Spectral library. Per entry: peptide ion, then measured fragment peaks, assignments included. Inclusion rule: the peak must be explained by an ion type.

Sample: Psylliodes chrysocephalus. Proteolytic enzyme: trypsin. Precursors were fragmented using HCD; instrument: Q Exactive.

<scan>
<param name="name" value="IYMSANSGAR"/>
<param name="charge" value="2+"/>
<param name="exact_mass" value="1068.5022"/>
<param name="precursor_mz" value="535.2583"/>
<mz_array>86.097 104.053 136.076 159.077 219.078 249.159 267.114 277.154 295.109 303.175 390.209 397.183 504.254 575.288 662.321 775.356 793.362 956.425</mz_array>
<intensity_array>71 7 61 9 2 100 6 51 2 2 2 6 12 13 50 2 85 19</intensity_array>
<label>"imm(L/I)" "imm(M)" "imm(Y)" "internal SA" "internal MS" "a2" "internal YM-CO" "b2" "internal YM" "y3" "y4" "y8++" "y5" "y6" "y7" "y8-H2O" "y8" "y9"</label>
</scan>
Assignment confidence: 0.99

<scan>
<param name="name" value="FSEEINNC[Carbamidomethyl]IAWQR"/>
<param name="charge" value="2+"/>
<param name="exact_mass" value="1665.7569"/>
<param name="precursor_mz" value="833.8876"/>
<mz_array>120.081 175.119 207.112 217.097 235.108 303.178 364.149 489.255 493.193 560.294 673.376 816.380 824.885 825.382 947.457 1044.464 1061.494 1174.586 1303.611</mz_array>
<intensity_array>48 51 25 23 22 35 16 41 42 68 19 69 15 24 39 15 100 45 21</intensity_array>
<label>"imm(F)" "y1" "a2" "b2-H2O" "b2" "y2" "b3" "y3" "b4" "y4" "y5" "y6-NH3" "p-H2O++" "p-NH3++" "y7" "y8-NH3" "y8" "y9" "y10"</label>
</scan>
Assignment confidence: 0.99

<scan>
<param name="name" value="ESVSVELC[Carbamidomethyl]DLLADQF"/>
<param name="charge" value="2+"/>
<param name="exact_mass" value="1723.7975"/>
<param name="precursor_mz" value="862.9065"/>
<mz_array>120.081 166.086 169.097 185.129 187.071 187.108 199.072 201.123 217.081 229.119 244.093 276.064 276.134 277.117 294.145 298.140 300.157 315.131 316.151 342.202 385.171 389.149 392.145 403.180 409.172 413.239 428.212 429.232 480.212 484.241 518.193 593.295 613.274 631.283 726.361 744.366 1019.434 1114.507 1132.529</mz_array>
<intensity_array>32 21 12 13 46 16 22 13 15 16 100 18 65 77 50 42 17 44 28 17 43 55 41 14 27 11 16 11 13 45 21 15 35 33 23 23 31 14 15</intensity_array>
<label>"imm(F)" "y1" "internal SV-H2O" "internal LA" "internal AD" "internal SV" "b2-H2O" "internal VE-CO" "b2" "internal VE" "internal DQ" "internal C[Carbamidomethyl]D" "y2-H2O" "y2-NH3" "y2" "b3-H2O" "internal LAD" "internal ADQ" "b3" "internal VEL" "b4-H2O" "internal LC[Carbamidomethyl]D" "y3-NH3" "b4" "y3" "internal DLLA" "internal LADQ" "internal SVEL" "y4" "b5-H2O" "internal ELC[Carbamidomethyl]D" "y5" "b6-H2O" "b6" "b7-H2O" "b7" "b9" "b10-H2O" "b10"</label>
</scan>
Assignment confidence: 0.99